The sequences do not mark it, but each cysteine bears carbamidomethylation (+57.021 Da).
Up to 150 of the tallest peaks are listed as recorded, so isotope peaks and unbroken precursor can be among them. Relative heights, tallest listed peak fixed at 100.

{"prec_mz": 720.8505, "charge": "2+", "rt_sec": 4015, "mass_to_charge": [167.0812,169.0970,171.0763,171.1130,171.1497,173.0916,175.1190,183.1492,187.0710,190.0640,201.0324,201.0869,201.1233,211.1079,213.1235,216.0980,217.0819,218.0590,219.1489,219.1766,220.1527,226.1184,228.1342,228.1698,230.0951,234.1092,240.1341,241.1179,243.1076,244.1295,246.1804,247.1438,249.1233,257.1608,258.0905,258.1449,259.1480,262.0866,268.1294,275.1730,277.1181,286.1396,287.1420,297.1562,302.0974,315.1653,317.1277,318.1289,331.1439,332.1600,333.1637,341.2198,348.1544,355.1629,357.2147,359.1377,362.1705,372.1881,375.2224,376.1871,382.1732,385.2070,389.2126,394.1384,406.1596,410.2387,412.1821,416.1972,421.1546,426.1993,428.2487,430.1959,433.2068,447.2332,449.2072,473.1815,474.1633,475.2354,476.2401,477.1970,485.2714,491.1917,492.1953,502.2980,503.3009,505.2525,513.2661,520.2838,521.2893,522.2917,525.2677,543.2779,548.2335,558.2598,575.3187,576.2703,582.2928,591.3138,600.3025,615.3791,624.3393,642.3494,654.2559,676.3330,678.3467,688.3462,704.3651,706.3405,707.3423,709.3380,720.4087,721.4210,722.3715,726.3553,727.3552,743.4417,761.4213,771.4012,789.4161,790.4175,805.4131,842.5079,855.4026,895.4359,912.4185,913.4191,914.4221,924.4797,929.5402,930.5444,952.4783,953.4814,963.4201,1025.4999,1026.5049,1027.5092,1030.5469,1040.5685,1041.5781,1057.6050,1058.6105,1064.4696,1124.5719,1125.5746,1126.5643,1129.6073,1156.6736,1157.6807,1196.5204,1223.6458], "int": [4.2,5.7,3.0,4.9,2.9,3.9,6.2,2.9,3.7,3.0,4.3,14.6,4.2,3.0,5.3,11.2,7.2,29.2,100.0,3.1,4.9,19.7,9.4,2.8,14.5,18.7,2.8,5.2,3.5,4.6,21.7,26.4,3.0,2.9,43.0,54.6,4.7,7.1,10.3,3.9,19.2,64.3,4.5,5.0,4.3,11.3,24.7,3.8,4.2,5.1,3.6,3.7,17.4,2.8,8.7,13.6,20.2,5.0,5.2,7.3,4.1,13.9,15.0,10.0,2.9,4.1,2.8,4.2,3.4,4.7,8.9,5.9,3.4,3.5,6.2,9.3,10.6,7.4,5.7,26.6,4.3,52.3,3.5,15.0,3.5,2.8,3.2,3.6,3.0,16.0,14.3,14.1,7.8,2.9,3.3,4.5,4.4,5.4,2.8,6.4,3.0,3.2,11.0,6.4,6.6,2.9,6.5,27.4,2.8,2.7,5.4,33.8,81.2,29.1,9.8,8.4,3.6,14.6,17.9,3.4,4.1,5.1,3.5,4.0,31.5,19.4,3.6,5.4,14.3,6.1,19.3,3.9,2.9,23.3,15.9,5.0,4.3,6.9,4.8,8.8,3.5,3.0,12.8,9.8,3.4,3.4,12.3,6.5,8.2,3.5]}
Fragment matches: 175.1190 y1+ +R, 558.2598 y4+ +YYG, 726.3553 y6+ +PA, 855.4026 y7+ +E, 912.4185 y8+ +G, 1025.4999 y9+ +L, 1124.5719 y10+ +V, 1223.6458 y11+ +V, 218.0590 b2+ +GC, 317.1277 b3+ +V, 416.1972 b4+ +V, 709.3380 y6-NH3+, 190.0640 a2+, 318.1289 b3+ M+1, 727.3552 y6+ M+1, 913.4191 y8+ M+1, 914.4221 y8+ M+2, 1026.5049 y9+ M+1, 1027.5092 y9+ M+2, 1125.5746 y10+ M+1
Likeliest peptide: GCVVLGEPAYYGR, 0.90
Modifications: only the fixed ones
Elemental formula: C64H97N17O19S
Theoretical neutral mass: 1439.6867 Da
Precursor mass error: -0.2 ppm
Matched intensity: 15%
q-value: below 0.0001
From protein: GCN5-related N-acetyltransferase (Rmet_4740, Q1LE24)
Residues: 113-125
Protein's organism: Cupriavidus metallidurans
Measured neutral mass: 1439.686 Da

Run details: The specimen is from Cupriavidus metallidurans CH34. The sample: medium: Tris-buffered mineral salt medium with sodium gluconate. Enzyme used for proteolysis: trypsin. The mass spectrometer used was Orbitrap Exploris 480, with HCD as the fragmentation method.